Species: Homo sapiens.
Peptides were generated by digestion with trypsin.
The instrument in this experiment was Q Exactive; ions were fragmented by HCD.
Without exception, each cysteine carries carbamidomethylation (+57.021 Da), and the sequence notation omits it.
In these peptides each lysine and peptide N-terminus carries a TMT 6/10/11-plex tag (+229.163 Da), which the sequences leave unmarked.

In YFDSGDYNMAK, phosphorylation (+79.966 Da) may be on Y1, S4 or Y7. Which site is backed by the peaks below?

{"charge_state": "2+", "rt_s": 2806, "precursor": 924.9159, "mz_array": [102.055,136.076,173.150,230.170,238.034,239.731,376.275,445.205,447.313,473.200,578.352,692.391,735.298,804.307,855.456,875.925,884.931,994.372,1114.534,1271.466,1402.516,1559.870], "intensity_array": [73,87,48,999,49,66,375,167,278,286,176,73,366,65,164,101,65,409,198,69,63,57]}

So it is Y1: Y[Phospho]FDSGDYNMAK. Ion evidence (b1 at 473.200, b3 at 735.298 and y8 at 1114.534) fits Y1, not S4. Checked against b1 at 473.200, b3 at 735.298 and b6 at 994.372: Y1 fits, no fit for Y7.

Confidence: secure, 99%
Fragment annotation:
| m/z | ion |
|---|---|
| 136.076 | immonium Y |
| 230.170 | tag ion |
| 376.275 | y1 |
| 445.205 | a1 |
| 447.313 | y2 |
| 473.200 | b1 |
| 578.352 | y3 |
| 692.391 | y4 |
| 735.298 | b3 |
| 804.307 | b4-18 |
| 855.456 | y5 |
| 875.925 | p-98^2 |
| 994.372 | b6 |
| 1114.534 | y8 |
| 1271.466 | b8 |
| 1402.516 | b9 |